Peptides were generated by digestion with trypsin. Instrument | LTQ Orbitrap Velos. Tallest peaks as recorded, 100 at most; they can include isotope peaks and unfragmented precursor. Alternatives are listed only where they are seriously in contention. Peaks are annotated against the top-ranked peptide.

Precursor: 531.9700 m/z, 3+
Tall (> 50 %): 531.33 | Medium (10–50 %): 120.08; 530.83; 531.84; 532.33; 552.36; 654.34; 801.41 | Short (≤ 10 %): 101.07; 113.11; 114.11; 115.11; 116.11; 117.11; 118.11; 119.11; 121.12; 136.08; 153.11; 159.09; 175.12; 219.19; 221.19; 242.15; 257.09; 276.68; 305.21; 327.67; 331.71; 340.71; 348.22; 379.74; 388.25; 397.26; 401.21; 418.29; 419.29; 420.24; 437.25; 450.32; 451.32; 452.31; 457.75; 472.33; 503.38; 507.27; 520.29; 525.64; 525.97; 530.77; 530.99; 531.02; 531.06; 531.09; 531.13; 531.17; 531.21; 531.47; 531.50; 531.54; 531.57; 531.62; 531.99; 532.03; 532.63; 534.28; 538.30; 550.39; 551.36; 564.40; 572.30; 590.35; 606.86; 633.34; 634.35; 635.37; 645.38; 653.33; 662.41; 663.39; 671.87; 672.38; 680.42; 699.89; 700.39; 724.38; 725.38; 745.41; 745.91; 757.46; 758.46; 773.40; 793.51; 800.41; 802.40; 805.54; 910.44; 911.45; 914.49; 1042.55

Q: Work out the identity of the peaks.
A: 801.41 -> b4, 654.34 -> b3, 552.36 -> y2, 451.32 -> y1, 525.97 -> p-H2O^3+, 680.42 -> y3, 914.49 -> b5, 331.71 -> y3-H2O^2+, 663.39 -> y3-NH3, 305.21 -> cleaved tag, 507.27 -> b2, 662.41 -> y3-H2O, 388.25 -> y4-H2O^2+, 793.51 -> y4, 242.15 -> internal LQ, 276.68 -> y2^2+, 113.11 -> tag reporter, 397.26 -> y4^2+, 121.12 -> tag reporter, 340.71 -> y3^2+, 1042.55 -> b6, 101.07 -> immonium Q, 117.11 -> tag reporter, 116.11 -> tag reporter, 114.11 -> tag reporter, 119.11 -> tag reporter, 802.40 -> b4 iso1, 118.11 -> tag reporter, 115.11 -> tag reporter

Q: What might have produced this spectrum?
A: [iTRAQ8plex]-SDFFLQTK[iTRAQ8plex] (confidence 0.98)

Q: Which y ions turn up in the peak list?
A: y1, y2, y3 and y4.

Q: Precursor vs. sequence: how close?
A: Against the calculated m/z of 531.9747, the error is -8.9 ppm.

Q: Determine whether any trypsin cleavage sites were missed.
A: None were missed.

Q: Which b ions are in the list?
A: b2, b3, b4, b5 and b6.